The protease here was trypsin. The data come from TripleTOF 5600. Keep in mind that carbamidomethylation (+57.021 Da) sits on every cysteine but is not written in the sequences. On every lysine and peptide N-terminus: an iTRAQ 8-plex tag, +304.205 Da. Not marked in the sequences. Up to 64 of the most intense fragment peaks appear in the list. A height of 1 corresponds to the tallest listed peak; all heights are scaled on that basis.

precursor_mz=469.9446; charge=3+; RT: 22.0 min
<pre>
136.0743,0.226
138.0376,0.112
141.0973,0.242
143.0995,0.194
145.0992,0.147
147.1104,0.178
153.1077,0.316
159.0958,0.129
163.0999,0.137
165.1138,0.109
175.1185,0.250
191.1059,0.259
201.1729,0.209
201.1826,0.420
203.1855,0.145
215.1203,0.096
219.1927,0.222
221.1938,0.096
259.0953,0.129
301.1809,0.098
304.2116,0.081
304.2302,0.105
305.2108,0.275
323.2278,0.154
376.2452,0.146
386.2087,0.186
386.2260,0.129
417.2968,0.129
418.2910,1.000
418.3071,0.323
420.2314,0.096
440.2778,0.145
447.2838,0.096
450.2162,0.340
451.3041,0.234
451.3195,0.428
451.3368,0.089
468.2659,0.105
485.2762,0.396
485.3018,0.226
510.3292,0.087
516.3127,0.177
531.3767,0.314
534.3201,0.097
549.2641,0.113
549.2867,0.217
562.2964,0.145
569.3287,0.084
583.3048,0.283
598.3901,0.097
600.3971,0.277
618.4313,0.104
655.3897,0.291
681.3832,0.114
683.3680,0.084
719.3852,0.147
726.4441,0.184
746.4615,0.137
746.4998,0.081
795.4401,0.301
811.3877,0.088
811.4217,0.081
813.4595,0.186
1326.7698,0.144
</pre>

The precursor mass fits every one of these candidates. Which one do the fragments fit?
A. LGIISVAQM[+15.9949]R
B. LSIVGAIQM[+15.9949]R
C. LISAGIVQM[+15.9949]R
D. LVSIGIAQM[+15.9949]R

C: LISAGIVQM[+15.9949]R. Matched b and y ions by option: 3 for A, 3 for B, 7 for C and 3 for D.

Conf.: almost certain
Ion assignments: 175.1185 y1, 305.2108 intact tag, 418.2910 b1, 450.2162 y3, 531.3767 b2, 549.2867 y4, 600.3971 b3-H2O, 655.3897 y6-CH4SO, 719.3852 y6, 746.4615 b5, 813.4595 y8-CH4SO